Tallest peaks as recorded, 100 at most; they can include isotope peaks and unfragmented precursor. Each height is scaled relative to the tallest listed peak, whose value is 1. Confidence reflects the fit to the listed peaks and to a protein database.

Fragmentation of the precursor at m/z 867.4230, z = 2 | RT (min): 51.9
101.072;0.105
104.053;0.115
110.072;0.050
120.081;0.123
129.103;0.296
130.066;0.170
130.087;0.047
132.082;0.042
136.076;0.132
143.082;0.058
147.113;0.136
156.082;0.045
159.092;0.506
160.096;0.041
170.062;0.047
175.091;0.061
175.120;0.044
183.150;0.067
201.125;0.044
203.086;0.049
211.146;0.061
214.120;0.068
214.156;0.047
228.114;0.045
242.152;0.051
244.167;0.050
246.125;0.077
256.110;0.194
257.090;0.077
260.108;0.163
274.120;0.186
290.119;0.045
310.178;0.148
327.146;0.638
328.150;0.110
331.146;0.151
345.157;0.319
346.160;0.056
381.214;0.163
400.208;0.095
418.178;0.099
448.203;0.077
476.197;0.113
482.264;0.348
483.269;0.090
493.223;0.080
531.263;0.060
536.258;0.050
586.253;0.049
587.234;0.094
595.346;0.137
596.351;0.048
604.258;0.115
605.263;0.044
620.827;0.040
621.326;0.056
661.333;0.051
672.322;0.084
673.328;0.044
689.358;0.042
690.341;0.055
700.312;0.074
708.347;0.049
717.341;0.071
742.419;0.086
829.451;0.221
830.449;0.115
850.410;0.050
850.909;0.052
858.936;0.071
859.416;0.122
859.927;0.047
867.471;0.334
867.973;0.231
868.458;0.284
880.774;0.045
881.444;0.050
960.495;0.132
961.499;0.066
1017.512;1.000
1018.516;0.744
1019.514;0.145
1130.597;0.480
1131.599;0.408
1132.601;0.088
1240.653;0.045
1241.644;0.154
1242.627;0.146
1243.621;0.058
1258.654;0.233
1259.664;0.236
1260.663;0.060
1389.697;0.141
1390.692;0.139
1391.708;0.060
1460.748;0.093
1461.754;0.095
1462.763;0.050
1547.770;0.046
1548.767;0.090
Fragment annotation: 147.113 [y1 +K]; 310.178 [y2 +Y]; 381.214 [y3 +A]; 482.264 [y4 +T]; 595.346 [y5 +I]; 742.419 [y6 +F]; 829.451 [y7 +S]; 960.495 [y8 +M]; 1017.512 [y9 +G]; 1130.597 [y10 +I]; 1258.654 [y11 +Q]; 1389.697 [y12 +M]; 1460.748 [y13 +A]; 1547.770 [y14 +S]; 274.120 [b2 +WS]; 345.157 [b3 +A]; 476.197 [b4 +M]; 604.258 [b5 +Q]; 717.341 [b6 +I]; 129.103 [y1-H2O]; 130.087 [y1-NH3]; 1240.653 [y11-H2O]; 620.827 [y11-H2O 2+]; 256.110 [b2-H2O]; 327.146 [b3-H2O]; 586.253 [b5-H2O]; 587.234 [b5-NH3]; 700.312 [b6-NH3]; 246.125 [a2]; 448.203 [a4]; 175.091 [int. AM-CO]; 203.086 [int. AM]; 214.156 [int. QI-CO]; 242.152 [int. QI]; 260.108 [int. MQ]; 290.119 [int. SAM]; 331.146 [int. AMQ]; 418.178 [int. SAMQ]; 101.072 [imm Q]; 104.053 [imm M]; 120.081 [imm F]; 136.076 [imm Y]; 159.092 [imm W]; 160.096 [imm W 13C]; 328.150 [b3-H2O 13C]; 346.160 [b3 13C]; 483.269 [y4 13C]; 596.351 [y5 13C]; 605.263 [b5 13C]; 621.326 [y11-H2O 2+ 13C]; 830.449 [y7 13C]; 961.499 [y8 13C]; 1018.516 [y9 13C]; 1019.514 [y9 13C2]; 1131.599 [y10 13C]; 1132.601 [y10 13C2]; 1259.664 [y11 13C]; 1260.663 [y11 13C2]; 1390.692 [y12 13C]; 1461.754 [y13 13C]; 1462.763 [y13 13C2]
Interpretation: WSAMQIGMSFITAYK
Confidence: 0.90
Other contenders: n/a
PTMs: none
Molecular formula: C80H120N18O21S2
Calculated mass: 1732.8317 Da
Matched intensity: 75%
Bond coverage: 14 of 14
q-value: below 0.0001
Species: Methanococcus maripaludis
Measured neutral mass: 1732.831 Da
Order not fixed by the main ion series: none

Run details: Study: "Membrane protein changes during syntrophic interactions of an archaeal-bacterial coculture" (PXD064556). The study's record names Nitratidesulfovibrio vulgaris str. Hildenborough and Methanococcus maripaludis S2. Sample details: material: whole cells; medium: CCMA medium, anaerobic, 37 °C; time: stationary phase. The sample was digested using trypsin. Which instrument and fragmentation? Orbitrap Exploris 480 and HCD.